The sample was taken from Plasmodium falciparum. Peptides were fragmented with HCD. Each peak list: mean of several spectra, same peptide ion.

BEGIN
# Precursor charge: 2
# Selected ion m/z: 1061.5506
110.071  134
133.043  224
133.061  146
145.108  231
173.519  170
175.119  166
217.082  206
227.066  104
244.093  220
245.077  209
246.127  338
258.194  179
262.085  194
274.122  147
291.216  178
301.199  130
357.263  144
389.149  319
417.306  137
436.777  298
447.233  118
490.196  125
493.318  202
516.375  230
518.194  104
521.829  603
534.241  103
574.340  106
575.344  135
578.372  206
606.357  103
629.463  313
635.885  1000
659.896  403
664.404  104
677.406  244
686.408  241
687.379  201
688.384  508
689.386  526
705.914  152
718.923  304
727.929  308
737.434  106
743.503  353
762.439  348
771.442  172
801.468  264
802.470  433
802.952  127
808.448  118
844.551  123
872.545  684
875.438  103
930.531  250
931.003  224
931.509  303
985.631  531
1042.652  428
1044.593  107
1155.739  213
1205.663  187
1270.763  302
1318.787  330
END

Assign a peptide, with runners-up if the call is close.
[+144.1021]-K[+144.1021]VLNELGLDTTC[+57.0215]IDEN
Confidence: almost certain, 99%
Not ruled out: none close

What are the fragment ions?
immonium C(cam) at 133.043, y1 at 133.061, whole tag at 145.108, y2-H2O at 244.093, y2-NH3 at 245.077, int. C[+57.0215]ID at 389.149, b1 at 417.306, int. TC[+57.0215]ID at 490.196, b2 at 516.375, int. C[+57.0215]IDE at 518.194, b8 2+ at 578.372, b3 at 629.463, b9 2+ at 635.885, b10-H2O 2+ at 677.406, b10 2+ at 686.408, b11-H2O 2+ at 727.929, b4 at 743.503, a5 at 844.551, b5 at 872.545, b14 2+ at 931.003, b14 2+ isotope at 931.509, b6 at 985.631, b7 at 1042.652, b8 at 1155.739, b9 at 1270.763

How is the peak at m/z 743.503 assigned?
For m/z 743.503, the assignment is b4: the first 4 residues (KVLN), charge 1+.

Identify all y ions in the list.
y1.

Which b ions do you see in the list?
b1, b2, b3, b4, b5, b6, b7, b8, b9, b10 and b14.